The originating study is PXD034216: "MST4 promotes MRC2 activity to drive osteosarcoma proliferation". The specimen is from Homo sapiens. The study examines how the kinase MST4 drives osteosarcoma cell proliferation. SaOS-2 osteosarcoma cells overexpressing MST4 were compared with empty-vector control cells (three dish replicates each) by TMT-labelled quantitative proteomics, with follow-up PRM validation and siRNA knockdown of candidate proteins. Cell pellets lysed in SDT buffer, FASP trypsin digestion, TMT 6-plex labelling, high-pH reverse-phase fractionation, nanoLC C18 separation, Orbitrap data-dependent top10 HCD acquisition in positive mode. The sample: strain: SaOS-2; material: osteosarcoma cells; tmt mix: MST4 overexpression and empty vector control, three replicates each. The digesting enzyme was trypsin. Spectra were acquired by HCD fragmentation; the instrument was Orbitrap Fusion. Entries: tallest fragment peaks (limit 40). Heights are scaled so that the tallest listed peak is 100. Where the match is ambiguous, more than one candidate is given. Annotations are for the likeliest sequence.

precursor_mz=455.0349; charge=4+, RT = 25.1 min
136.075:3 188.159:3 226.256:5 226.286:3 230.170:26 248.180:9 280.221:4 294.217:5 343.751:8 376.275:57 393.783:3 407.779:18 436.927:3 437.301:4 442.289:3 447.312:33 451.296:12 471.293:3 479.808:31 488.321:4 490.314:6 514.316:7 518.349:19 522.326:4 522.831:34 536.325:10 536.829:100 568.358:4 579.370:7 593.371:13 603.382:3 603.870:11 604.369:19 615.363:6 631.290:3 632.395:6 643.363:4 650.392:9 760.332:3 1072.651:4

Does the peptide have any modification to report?
Yes. Modification list: a TMT 6/10/11-plex tag on the N-terminus, a TMT 6/10/11-plex tag on K1 and a TMT 6/10/11-plex tag on K11.

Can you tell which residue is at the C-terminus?
K = lysine.

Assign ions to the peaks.
whole tag 230.170, b1++ 294.217, b2++ 343.751, y1 376.275, b3++ 407.779, b4-H2O++ 442.289, y2 447.312, b4++ 451.296, b5-NH3++ 471.293, b5++ 479.808, y3 518.349, b6++ 536.829, b7++ 593.371, y4-NH3 615.363, y4 632.395, b8++ 650.392, b6 1072.651

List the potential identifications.
[TMT6plex]-K[TMT6plex]VQSGNINAAK[TMT6plex]
Probability: 99%
Close rivals: none

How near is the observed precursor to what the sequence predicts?
m/z calculated: 455.0358. Resulting error: -1.9 ppm.

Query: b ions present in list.
b1, b2, b3, b4, b5, b6, b7 and b8.

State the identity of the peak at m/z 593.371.
m/z 593.371, ion b7++, the first 7 residues (KVQSGNI), charge 2+.

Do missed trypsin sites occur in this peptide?
Yes; the enzyme missed 1, after K1.